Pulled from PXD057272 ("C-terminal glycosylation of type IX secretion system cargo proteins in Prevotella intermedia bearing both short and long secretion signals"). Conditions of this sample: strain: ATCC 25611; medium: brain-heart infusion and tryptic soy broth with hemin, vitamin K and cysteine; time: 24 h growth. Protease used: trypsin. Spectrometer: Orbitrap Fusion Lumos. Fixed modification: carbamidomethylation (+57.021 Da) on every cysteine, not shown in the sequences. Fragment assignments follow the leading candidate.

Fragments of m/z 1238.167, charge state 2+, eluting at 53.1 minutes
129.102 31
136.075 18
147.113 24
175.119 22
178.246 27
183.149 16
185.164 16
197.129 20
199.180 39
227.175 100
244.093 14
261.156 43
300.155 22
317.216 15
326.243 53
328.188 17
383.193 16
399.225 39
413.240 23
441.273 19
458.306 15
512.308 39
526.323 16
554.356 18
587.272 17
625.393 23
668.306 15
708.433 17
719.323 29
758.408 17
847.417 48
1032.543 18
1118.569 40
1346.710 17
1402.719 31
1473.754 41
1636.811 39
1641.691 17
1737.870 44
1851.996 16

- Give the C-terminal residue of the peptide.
  Lysine, written K.

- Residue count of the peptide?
  23 residues long.

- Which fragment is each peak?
  147.11 is y1, 261.16 is y2, 719.32 is y6, 847.42 is y7, 1118.57 is y10, 1402.72 is y13, 1473.75 is y14, 1636.81 is y15, 1737.87 is y16, 227.18 is b2, 326.24 is b3, 554.36 is b5, 625.39 is b6, 129.10 is y1-H2O, 587.27 is y5-NH3, 199.18 is a2, 300.16 is internal LDA, 328.19 is internal VLD, 399.23 is internal VLDA, 413.24 is internal LDAL, 441.27 is internal IVLD, 136.08 is immonium Y

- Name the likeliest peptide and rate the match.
  IIVLDALTYAGNLGTIKDDIDNK
Estimated probability: 0.99

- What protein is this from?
  dTDP-glucose 4,6-dehydratase (PI172_0935, A0AAD1BHS9), residues 33 to 55.

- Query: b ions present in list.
  b2, b3, b5 and b6.

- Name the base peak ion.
  The signal at m/z 227.175 is annotated b2: the first 2 residues (II), charge 1+.

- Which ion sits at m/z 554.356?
  The ion at m/z 554.356 is b5, corresponding to the first 5 residues (IIVLD), charge 1+.